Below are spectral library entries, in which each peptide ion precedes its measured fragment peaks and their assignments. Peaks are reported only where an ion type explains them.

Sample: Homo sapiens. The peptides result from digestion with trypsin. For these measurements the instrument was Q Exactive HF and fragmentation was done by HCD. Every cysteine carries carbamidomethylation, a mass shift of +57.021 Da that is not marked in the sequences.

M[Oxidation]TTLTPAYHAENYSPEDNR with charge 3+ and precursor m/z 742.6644
175.119 ... 310 [y1+]
185.092 ... 197 [b2-CH4SO+]
221.094 ... 267 [a2+]
249.090 ... 697 [b2+]
289.161 ... 999 [y2+]
332.125 ... 192 [b3-H2O+]
630.286 ... 503 [y5+]
666.279 ... 209 [y11++]
717.315 ... 349 [y6+]
831.861 ... 276 [y14++]
880.382 ... 210 [y7+]
994.419 ... 284 [y8+]
1123.462 ... 318 [y9+]
1194.494 ... 611 [y10+]
1331.547 ... 261 [y11+]
1662.718 ... 159 [y14+]
Match probability: 0.99

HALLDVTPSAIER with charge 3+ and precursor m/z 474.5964
110.071 ... 318 [imm H]
157.097 ... 131 [int. PS-CO]
173.127 ... 130 [int. VT-CO]
175.119 ... 638 [y1+]
181.108 ... 121 [a2+]
185.092 ... 139 [int. PS]
201.123 ... 139 [int. VT]
209.103 ... 419 [b2+]
238.118 ... 103 [int. PSA-H2O]
256.127 ... 156 [int. PSA]
304.174 ... 115 [b3-H2O+]
322.185 ... 178 [b3+]
336.686 ... 103 [y6++]
417.243 ... 87 [y3+]
435.268 ... 123 [b4+]
488.279 ... 186 [y4+]
550.298 ... 538 [b5+]
575.318 ... 625 [y5+]
649.367 ... 247 [b6+]
654.357 ... 126 [y6-H2O+]
672.367 ... 999 [y6+]
Match probability: 0.99

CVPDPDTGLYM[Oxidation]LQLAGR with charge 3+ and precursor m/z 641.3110
133.043 ... 73 [a1+]
136.076 ... 338 [imm Y]
175.119 ... 158 [y1+]
185.092 ... 109 [int. PD-CO]
197.129 ... 61 [int. VP]
213.087 ... 261 [int. PD]
232.112 ... 999 [a2+]
232.139 ... 139 [y2+]
260.106 ... 221 [b2+]
296.123 ... 66 [int. PDT-H2O]
303.176 ... 164 [y3+]
311.107 ... 61 [int. YM[Oxidation]]
314.133 ... 90 [int. PDT]
416.261 ... 260 [y4+]
425.165 ... 79 [int. PDPD]
484.237 ... 77 [int. PDTGL]
527.291 ... 72 [y5-NH3+]
544.322 ... 253 [y5+]
657.405 ... 315 [y6+]
740.446 ... 194 [y7-CH4SO+]
804.438 ... 110 [y7+]
842.325 ... 80 [b8+]
903.505 ... 264 [y8-CH4SO+]
967.502 ... 136 [y8+]
1073.604 ... 103 [y10-CH4SO+]
Match probability: 0.99

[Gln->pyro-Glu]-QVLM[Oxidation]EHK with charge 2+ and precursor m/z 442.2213
72.081 ... 163 [imm V]
84.045 ... 80 [a1+]
84.081 ... 261 [imm K-NH3]
86.097 ... 999 [imm L/I]
101.071 ... 47 [imm Q]
102.055 ... 45 [imm E]
104.053 ... 186 [imm M]
110.072 ... 174 [imm H]
129.102 ... 204 [y1-H2O+]
130.086 ... 165 [y1-NH3+]
147.113 ... 223 [y1+]
183.113 ... 382 [a2+]
193.098 ... 68 [b2-H2O+]
249.099 ... 44 [int. EH-H2O]
266.161 ... 69 [y2-H2O+]
267.110 ... 54 [int. EH]
284.172 ... 118 [y2+]
305.174 ... 42 [y5-CH4SO++]
324.192 ... 66 [b3+]
337.173 ... 43 [y5++]
395.205 ... 74 [y3-H2O+]
410.222 ... 70 [precursor-CH4SO++]
413.217 ... 63 [y3+]
496.253 ... 135 [y4-CH4SO+]
560.249 ... 86 [y4+]
609.338 ... 70 [y5-CH4SO+]
673.342 ... 41 [y5+]
Match probability: 0.99